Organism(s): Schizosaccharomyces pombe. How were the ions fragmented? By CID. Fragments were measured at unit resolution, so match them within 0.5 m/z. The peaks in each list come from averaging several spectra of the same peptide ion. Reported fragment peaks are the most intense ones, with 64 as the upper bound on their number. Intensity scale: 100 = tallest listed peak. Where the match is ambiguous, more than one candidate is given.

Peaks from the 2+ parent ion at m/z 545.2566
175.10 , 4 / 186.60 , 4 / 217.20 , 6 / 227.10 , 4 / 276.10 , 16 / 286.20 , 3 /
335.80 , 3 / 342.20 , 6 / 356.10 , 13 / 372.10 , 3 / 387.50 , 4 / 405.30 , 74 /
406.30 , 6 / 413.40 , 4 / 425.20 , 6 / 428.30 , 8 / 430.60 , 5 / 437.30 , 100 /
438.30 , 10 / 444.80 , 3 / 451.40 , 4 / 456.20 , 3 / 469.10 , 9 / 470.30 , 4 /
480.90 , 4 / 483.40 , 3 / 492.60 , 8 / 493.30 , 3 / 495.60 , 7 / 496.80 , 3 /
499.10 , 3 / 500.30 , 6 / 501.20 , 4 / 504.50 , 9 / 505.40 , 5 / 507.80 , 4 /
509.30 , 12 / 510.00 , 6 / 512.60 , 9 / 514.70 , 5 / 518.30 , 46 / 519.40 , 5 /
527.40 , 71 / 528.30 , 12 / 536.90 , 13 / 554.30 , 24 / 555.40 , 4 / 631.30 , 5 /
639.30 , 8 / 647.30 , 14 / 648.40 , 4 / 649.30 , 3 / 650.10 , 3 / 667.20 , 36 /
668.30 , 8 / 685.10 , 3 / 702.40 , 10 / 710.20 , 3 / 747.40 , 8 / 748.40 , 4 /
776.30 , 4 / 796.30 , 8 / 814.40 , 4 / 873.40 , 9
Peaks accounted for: 175.10 -> y(1) +R | 276.10 -> y(2) +T | 405.30 -> y(3) +E | 518.30 -> y(4) +I | 647.30 -> y(5) +E | 776.30 -> y(6) +E | 873.40 -> y(7) +P | 437.30 -> y(7) 2+ | 217.20 -> b(2) +ES | 814.40 -> b(7) | 500.30 -> y(4)-H2O | 425.20 -> b(4)-H2O | 667.20 -> b(6)-H2O | 796.30 -> b(7)-H2O | 286.20 -> a(3) | 406.30 -> y(3) iso1 | 519.40 -> y(4) iso1 | 648.40 -> y(5) iso1 | 668.30 -> b(6)-H2O iso1
Likeliest peptide: ESPEEIETR
ID confidence: 0.99
Monoisotopic mass: 1088.4986 Da; Explained intensity: 51%; Bonds covered: 7 of 8; Protein match: U1 small nuclear ribonucleoprotein usp102 (usp102, O74968); Organism: Schizosaccharomyces pombe; Order not fixed by the main ion series: E1-S2